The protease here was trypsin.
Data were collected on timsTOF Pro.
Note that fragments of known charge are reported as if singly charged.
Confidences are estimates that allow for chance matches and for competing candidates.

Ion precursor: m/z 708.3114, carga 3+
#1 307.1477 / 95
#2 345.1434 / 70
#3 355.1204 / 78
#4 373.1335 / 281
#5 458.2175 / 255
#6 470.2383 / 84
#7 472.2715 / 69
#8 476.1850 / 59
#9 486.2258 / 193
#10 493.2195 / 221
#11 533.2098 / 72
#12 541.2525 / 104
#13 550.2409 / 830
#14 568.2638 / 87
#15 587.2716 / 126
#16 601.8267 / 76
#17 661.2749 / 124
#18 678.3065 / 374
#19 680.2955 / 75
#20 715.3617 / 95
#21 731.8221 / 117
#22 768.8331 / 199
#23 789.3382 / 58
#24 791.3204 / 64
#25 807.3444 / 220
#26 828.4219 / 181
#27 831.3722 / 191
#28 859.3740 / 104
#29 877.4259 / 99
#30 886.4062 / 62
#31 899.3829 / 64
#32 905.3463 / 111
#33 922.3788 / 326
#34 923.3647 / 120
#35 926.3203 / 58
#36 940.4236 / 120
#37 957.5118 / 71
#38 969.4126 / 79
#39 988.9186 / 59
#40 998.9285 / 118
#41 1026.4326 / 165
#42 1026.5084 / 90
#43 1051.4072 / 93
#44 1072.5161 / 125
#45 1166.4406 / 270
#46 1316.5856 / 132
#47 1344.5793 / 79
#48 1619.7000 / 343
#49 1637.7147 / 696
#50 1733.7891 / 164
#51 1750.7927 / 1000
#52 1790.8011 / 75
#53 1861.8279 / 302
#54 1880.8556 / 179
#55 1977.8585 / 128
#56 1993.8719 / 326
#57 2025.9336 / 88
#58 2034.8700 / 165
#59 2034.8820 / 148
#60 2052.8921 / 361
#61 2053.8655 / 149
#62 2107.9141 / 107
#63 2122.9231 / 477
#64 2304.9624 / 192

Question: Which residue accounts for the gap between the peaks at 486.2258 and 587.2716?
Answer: Gap 101.0458: threonine (T), residue mass 101.0477.

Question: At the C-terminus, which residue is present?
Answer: Lysine, written K.

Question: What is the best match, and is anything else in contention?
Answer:
1) AGDELTKIEDEDEQGWC[+57.0215]K (0.99)

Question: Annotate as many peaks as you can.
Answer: y2 307.15; a4 345.14; b4-H2O 355.12; b4 373.13; b9-H2O(2+) 470.24; b5 486.23; y3 493.22; y4-NH3 533.21; y4 550.24; b6 587.27; y5-NH3 661.27; y5 678.31; b7 715.36; y12(2+) 768.83; y6-H2O 789.34; y6 807.34; y7-NH3 905.35; y7 922.38; y15(2+) 940.42; b17(2+) 988.92; y17(2+) 1026.43; y8 1051.41; b10 1072.52; y9 1166.44; b12 1316.59; y13-H2O 1619.70; y13 1637.71; y14-NH3 1733.79; y14 1750.79; y15-H2O 1861.83; y16-NH3 1977.86; y17-NH3 2034.87; prec 2122.92